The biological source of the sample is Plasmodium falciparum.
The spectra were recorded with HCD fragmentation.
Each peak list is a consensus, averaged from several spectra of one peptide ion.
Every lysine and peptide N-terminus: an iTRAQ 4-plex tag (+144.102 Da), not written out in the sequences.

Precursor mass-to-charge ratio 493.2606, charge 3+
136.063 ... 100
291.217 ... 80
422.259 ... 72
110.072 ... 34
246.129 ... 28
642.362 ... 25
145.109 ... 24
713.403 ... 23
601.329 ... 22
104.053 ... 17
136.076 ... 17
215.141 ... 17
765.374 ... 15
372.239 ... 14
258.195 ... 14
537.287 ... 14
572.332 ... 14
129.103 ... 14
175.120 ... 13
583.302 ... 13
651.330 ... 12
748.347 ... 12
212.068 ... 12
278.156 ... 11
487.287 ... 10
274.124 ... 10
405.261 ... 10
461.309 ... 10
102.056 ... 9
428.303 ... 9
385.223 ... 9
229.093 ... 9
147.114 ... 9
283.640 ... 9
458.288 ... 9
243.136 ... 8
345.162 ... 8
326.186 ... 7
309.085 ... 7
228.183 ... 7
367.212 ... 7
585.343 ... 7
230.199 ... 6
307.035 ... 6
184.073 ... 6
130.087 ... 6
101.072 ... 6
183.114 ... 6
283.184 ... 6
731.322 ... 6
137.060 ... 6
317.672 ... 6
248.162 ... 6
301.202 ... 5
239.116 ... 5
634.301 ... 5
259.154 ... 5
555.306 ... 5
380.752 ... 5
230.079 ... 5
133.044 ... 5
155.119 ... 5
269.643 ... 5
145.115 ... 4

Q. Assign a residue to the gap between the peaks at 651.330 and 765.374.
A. The gap is 114.044, which matches asparagine (N), residue mass 114.043.

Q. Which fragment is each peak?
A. 291.217 = y(1), 422.259 = y(2), 537.287 = y(3), 651.330 = y(4), 765.374 = y(5), 258.195 = b(1), 372.239 = b(2), 634.301 = y(4)-NH3, 748.347 = y(5)-NH3, 583.302 = b(4)-NH3, 230.199 = a(1), 458.288 = a(3), 104.053 = imm M, 145.109 = intact tag

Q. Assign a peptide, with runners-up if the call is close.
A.
#1 INNNINNDMK | 99%